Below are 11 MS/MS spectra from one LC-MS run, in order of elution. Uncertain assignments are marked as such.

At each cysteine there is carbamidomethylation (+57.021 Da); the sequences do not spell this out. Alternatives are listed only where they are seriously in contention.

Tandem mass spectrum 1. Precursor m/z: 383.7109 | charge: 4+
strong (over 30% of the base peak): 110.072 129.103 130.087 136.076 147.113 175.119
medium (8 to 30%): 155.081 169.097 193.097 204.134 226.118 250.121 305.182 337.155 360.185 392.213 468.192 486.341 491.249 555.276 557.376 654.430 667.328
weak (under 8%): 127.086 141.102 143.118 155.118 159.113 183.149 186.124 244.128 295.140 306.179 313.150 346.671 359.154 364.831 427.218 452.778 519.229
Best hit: KVDKLNAAHYSTGK [probable, 90%]
Mods: none | Mass error: -0.6 ppm | Organism: Homo sapiens
Fragment ions:
mz,ion
110.072,imm. H
129.103,y1-H2O
130.087,y1-NH3
136.076,imm. Y
147.113,y1
186.124,y2-H2O
204.134,y2
305.182,y3
346.671,y6²⁺
392.213,y4
555.276,y5

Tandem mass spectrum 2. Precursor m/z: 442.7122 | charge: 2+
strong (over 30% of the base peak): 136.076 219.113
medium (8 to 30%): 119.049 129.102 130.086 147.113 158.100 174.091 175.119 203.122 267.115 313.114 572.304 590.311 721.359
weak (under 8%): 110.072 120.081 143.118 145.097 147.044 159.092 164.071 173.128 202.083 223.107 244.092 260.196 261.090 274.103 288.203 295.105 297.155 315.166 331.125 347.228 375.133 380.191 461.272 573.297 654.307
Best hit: YMENLSK [secure, 98%]
Mods: none | Mass error: -1.3 ppm | Organism: Homo sapiens
Fragment ions:
mz,ion
129.102,y1-H2O
130.086,y1-NH3
136.076,imm. Y
147.113,y1
244.092,internal EN
261.090,internal ME
267.115,a2
297.155,internal NLS-H2O
315.166,internal NLS
347.228,y3
375.133,internal MEN
461.272,y4
572.304,y5-H2O
590.311,y5
721.359,y6

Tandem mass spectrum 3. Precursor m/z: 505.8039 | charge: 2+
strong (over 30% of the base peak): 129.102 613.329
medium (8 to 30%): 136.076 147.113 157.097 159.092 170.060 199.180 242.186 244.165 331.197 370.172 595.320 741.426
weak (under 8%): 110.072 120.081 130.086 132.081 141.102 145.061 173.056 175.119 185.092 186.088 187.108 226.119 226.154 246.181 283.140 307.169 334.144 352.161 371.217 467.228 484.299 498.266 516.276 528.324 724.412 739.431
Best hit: LRLEAPSPK [favoured, 80%]
Fragment ions:
mz,ion
129.102,y1-H2O
130.086,y1-NH3
147.113,y1
226.154,y2-H2O
244.165,y2
331.197,y3

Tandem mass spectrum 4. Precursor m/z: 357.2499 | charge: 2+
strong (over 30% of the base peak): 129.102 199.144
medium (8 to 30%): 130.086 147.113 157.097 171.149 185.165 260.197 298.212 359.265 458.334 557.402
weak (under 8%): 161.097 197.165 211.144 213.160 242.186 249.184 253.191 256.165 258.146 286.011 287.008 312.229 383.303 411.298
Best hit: GVVVVIK [secure, 99%]
Mods: none | Mass error: +0.8 ppm | Organism: Homo sapiens
Fragment ions:
mz,ion
129.102,a2
130.086,y1-NH3
147.113,y1
157.097,b2
171.149,internal VV-CO
185.165,internal VI-CO
199.144,internal VV
213.160,internal VI
242.186,y2-H2O
256.165,b3
260.197,y2
298.212,internal VVV
312.229,internal VVI
359.265,y3
411.298,internal VVVI
458.334,y4
557.402,y5

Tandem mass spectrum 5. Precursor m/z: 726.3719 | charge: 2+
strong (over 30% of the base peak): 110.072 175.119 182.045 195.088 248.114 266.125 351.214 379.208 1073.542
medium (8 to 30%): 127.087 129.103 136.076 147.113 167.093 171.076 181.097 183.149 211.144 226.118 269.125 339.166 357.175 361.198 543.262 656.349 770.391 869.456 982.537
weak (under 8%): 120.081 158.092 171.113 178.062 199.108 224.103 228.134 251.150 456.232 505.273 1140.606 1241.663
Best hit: HGAIPVTNLMAGDR [probable, 90%]
Mods: none | Mass error: -4.0 ppm | Organism: Homo sapiens
Fragment ions:
mz,ion
110.072,imm. H
158.092,y1-NH3
167.093,a2
175.119,y1
183.149,internal IP-CO
195.088,b2
211.144,internal IP
228.134,internal NL
248.114,b3-H2O
266.125,b3
351.214,a4
361.198,b4-H2O
379.208,b4
656.349,internal PVTNLM
1073.542,y10

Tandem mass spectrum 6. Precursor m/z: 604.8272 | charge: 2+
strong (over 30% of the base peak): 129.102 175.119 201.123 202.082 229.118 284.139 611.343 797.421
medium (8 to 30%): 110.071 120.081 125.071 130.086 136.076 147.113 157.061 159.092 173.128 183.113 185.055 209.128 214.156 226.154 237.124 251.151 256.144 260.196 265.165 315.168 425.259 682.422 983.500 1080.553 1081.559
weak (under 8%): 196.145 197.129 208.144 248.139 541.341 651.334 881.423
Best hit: KPWWWHLR [secure, 99%]
Mods: none | Mass error: -0.4 ppm | Organism: Homo sapiens
Fragment ions:
mz,ion
110.071,imm. H
159.092,imm. W
175.119,y1
208.144,b2-H2O
209.128,b2-NH3
226.154,b2
425.259,y3
611.343,y4
797.421,y5
983.500,y6
1080.553,y7
1081.559,y7 iso1

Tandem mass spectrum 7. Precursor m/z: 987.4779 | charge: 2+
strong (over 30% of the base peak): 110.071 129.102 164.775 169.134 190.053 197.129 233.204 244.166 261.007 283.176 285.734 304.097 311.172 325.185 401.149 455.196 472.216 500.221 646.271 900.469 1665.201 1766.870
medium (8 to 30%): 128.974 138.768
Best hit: (ac)-M(ox)NPVYSPVQPGAPYGNPK [probable, 90%]
Mods: acetylation on the N-terminus and oxidation on M1 | Mass error: +3.0 ppm | Organism: Homo sapiens
Fragment ions:
mz,ion
129.102,y1-H2O
190.053,b1
244.166,y2
304.097,b2
311.172,internal NPV
325.185,internal PVQ
401.149,b3
500.221,b4

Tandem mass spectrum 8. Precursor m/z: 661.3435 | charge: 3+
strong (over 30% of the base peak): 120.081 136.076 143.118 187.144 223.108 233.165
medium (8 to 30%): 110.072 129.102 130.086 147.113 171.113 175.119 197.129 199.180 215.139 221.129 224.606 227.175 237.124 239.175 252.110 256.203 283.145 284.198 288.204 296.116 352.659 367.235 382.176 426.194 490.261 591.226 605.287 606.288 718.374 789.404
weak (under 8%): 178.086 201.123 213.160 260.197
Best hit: FIHNSHDLTYFAYLIK [probable, 90%]
Mods: none | Mass error: -0.6 ppm | Organism: Homo sapiens
Fragment ions:
mz,ion
110.072,imm. H
120.081,imm. F
129.102,y1-H2O
130.086,y1-NH3
136.076,imm. Y
147.113,y1
187.144,y3²⁺
197.129,internal LT-H2O
199.180,internal LI-CO
215.139,internal LT
227.175,internal LI
233.165,a2
252.110,internal HN
260.197,y2
382.176,internal YFA
426.194,b7²⁺
606.288,b10-NH3²⁺

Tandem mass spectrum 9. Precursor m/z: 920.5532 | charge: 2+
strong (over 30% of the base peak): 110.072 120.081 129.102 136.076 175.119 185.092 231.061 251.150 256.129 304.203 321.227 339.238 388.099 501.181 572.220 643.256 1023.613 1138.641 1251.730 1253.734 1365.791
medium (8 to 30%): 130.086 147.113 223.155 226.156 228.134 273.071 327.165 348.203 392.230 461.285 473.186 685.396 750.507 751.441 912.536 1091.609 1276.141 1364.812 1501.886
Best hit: KPLHLLDCIHVLLIR [secure, 99%]
Mods: only the fixed ones | Mass error: +0.1 ppm | Organism: Homo sapiens
Fragment ions:
mz,ion
110.072,imm. H
175.119,y1
226.156,b2
321.227,b3-H2O
339.238,b3
348.203,internal PLH
461.285,internal PLHL
750.507,y6
751.441,y12²⁺
1023.613,y8
1138.641,y9
1251.730,y10
1364.812,y11
1501.886,y12

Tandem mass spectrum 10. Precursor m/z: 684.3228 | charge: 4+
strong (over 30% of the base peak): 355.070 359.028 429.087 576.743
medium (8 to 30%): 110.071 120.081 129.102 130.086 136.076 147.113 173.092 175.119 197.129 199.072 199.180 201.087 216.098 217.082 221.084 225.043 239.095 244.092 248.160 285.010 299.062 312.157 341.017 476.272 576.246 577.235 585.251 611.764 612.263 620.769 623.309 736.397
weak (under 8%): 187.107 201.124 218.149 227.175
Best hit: QYSHHSSVQDAVSQLDSELM(ox)DITK [probable, 90%]
Mods: oxidation on M20 | Mass error: +2.5 ppm | Organism: Homo sapiens
Fragment ions:
mz,ion
110.071,imm. H
129.102,y1-H2O
130.086,y1-NH3
136.076,imm. Y
147.113,y1
248.160,y2
312.157,y5²⁺
476.272,y4
576.246,b10-H2O²⁺
576.743,b10-NH3²⁺
585.251,b10²⁺
611.764,b11-H2O²⁺
612.263,b11-NH3²⁺
620.769,b11²⁺
623.309,y5
736.397,y6

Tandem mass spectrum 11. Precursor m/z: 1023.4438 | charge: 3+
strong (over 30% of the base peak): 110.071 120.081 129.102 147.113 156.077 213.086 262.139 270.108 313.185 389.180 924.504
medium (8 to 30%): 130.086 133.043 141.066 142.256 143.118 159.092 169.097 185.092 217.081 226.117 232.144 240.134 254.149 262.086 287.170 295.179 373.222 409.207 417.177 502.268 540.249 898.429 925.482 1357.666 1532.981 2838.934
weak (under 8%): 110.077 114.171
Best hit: QALVNCNWSSFNDETCLMMINMFDK [probable, 90%]
Mods: only the fixed ones | Mass error: +2.9 ppm | Organism: Homo sapiens
Fragment ions:
mz,ion
120.081,imm. F
129.102,y1-H2O
130.086,y1-NH3
133.043,imm. C(cam)
147.113,y1
159.092,imm. W
262.139,y2
295.179,b3-H2O
313.185,b3
409.207,y3
540.249,y4

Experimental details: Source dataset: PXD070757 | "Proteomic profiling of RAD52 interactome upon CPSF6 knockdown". This sample is of Homo sapiens origin. Conditions of this sample: strain: HEK293T; material: cells; genotype: control shRNA; extract: anti-FLAG immunoprecipitation. Enzyme used for proteolysis: trypsin. Fragment spectra were generated by HCD and measured on Q Exactive.